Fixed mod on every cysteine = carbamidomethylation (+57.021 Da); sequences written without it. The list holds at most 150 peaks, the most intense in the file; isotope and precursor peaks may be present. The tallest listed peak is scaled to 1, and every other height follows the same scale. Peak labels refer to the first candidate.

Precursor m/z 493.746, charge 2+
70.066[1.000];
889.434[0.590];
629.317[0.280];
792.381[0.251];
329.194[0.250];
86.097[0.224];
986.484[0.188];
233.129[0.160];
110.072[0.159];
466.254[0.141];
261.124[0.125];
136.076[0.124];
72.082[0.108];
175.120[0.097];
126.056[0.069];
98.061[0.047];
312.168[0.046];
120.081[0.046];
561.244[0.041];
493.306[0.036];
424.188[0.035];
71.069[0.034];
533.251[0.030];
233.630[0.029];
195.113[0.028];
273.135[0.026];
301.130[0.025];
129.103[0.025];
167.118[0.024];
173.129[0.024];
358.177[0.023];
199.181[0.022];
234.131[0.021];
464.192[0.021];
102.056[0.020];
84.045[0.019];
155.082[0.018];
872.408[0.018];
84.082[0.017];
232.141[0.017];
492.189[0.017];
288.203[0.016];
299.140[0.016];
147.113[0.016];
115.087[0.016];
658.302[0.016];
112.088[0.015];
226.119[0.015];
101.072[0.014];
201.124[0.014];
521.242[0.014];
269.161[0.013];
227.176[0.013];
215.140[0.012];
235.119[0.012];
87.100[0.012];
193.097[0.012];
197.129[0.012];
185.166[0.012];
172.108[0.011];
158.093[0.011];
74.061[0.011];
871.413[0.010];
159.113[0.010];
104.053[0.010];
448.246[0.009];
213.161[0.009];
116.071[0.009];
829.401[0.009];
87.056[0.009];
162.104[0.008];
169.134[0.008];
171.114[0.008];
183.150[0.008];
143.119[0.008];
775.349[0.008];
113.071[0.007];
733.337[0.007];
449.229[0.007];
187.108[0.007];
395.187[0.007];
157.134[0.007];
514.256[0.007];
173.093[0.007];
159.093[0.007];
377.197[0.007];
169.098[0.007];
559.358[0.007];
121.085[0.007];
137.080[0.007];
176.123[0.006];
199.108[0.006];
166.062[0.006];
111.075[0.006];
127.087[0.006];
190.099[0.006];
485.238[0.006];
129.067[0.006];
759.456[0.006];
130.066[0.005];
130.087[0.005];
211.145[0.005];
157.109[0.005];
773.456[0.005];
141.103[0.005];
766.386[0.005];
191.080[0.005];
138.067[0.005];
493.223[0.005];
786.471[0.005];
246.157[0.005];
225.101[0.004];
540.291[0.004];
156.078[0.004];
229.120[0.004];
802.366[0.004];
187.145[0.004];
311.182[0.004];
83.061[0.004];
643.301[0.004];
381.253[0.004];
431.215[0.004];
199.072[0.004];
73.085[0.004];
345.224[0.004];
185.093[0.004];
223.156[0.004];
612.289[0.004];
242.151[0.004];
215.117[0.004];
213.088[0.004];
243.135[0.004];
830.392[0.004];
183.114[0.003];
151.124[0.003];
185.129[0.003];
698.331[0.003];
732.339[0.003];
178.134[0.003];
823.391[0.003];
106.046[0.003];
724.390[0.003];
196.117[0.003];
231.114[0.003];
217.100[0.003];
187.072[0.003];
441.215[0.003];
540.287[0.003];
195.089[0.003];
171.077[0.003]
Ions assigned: imm(P) at 70.066, imm(P) 13C at 71.069, imm(H) at 110.072, imm(H) 13C at 111.075, imm(R-NH3) at 112.088, internal PG-CO at 127.087, imm(Y) at 136.076, imm(Y) 13C at 137.080, internal PG at 155.082, y1-H2O at 157.109, y1-NH3 at 158.093, a2 at 167.118, y1 at 175.120, y1 13C at 176.123, b2 at 195.113, b2 13C at 196.117, y2-NH3 at 215.117, y2 at 232.141, internal PY-CO at 233.129, internal PY-CO 13C at 234.131, internal HP at 235.119, internal PY at 261.124, internal YH-CO at 273.135, internal YH at 301.130, y3-H2O at 311.182, y3-NH3 at 312.168, y3 at 329.194, b3 at 358.177, internal PYY at 424.188, y4-H2O at 448.246, y4-NH3 at 449.229, internal YYH at 464.192, y4 at 466.254, parent-NH3++ at 485.238, b4 at 521.242, internal PYYH at 561.244, y5-NH3 at 612.289, y5 at 629.317, b5 at 658.302, y6-NH3 at 775.349, y6 at 792.381, y7-NH3 at 872.408, y7 at 889.434, parent at 986.484
Best hit: PPYYHPGR, very high, 99%
Elemental formula: C47H63N13O11
Theoretical neutral mass: 985.4770 Da
Share of listed intensity explained: 74%
Protein: Pyruvate dehydrogenase E1 component (aceE1, A0ABY3Z6V9)
Location: 453-460
Taxon: Streptomyces rimosus
Precursor neutral mass: 985.477 Da
Order not fixed by the main ion series: none

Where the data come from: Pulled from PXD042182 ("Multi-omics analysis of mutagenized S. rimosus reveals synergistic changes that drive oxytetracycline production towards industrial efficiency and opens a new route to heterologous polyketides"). The sample analysed here came from Streptomyces rimosus subsp. rimosus. Proteolytic enzyme: trypsin. Spectrometer: Q Exactive HF. These are deconvoluted peaks, so an ion of higher charge, the precursor included, can appear at its 1+ m/z.